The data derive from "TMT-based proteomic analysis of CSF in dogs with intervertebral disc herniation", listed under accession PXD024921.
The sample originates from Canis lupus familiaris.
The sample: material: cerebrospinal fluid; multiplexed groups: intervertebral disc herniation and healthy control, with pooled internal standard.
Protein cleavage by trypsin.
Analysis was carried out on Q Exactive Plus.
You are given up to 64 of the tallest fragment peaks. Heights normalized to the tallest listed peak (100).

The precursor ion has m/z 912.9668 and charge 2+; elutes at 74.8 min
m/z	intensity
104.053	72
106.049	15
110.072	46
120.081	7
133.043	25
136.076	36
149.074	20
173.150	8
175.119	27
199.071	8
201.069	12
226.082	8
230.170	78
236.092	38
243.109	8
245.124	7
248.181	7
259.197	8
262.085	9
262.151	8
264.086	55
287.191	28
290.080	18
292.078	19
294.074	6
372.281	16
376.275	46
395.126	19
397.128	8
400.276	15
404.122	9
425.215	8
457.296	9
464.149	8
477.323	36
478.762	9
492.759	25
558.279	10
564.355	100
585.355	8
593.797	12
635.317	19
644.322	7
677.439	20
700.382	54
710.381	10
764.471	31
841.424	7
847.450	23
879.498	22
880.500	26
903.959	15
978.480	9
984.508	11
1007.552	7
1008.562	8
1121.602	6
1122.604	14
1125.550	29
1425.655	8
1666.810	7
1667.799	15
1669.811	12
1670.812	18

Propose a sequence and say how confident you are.
[+229.1629]-GLGQDFHMATLYSR
Confidence in the match: firm, 99%

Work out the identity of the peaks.
ion	m/z
immonium M	104.05
immonium H	110.07
immonium F	120.08
immonium Y	136.08
y1	175.12
tag ion	230.17
y2-NH3	245.12
a1	259.20
y2	262.15
b1	287.19
a2	372.28
b2	400.28
y3	425.22
b3	457.30
b7 2+	492.76
b8 2+	558.28
b4	585.36
b9 2+	593.80
b10-H2O 2+	635.32
b10 2+	644.32
b5	700.38
y6	710.38
y7	841.42
b6	847.45
p-H2O 2+	903.96
y8	978.48
b7	984.51
y9	1125.55
y12	1425.66

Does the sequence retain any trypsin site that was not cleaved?
There are none.